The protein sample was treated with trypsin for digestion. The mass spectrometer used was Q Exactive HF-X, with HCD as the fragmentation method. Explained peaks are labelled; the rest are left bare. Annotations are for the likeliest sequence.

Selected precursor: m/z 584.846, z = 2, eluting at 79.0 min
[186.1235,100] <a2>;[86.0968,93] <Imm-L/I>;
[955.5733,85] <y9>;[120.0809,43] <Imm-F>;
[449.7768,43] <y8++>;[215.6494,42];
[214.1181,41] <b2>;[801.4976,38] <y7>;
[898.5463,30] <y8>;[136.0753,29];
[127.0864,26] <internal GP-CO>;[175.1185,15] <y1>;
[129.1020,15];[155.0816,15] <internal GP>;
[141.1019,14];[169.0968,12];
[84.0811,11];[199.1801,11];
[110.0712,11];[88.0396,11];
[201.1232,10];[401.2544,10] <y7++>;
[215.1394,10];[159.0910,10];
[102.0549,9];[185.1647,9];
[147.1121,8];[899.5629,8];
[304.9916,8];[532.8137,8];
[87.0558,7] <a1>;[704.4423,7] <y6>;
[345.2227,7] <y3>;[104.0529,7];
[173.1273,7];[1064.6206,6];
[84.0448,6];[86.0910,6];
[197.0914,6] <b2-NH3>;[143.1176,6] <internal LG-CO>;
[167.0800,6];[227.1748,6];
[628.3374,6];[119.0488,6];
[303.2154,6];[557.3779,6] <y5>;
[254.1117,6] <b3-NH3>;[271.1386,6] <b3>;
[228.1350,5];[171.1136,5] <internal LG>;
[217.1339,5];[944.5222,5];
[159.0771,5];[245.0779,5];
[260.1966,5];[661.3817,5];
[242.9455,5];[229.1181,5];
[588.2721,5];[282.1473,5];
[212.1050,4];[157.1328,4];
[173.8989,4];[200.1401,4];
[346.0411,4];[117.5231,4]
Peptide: NVGPPFVLGLR
ID confidence: 0.99
Monoisotopic mass: 1167.6764 Da | Intensity explained: 61% | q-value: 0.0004 | Stretches of unproven order: N1-V2, V7-L8, G9-L10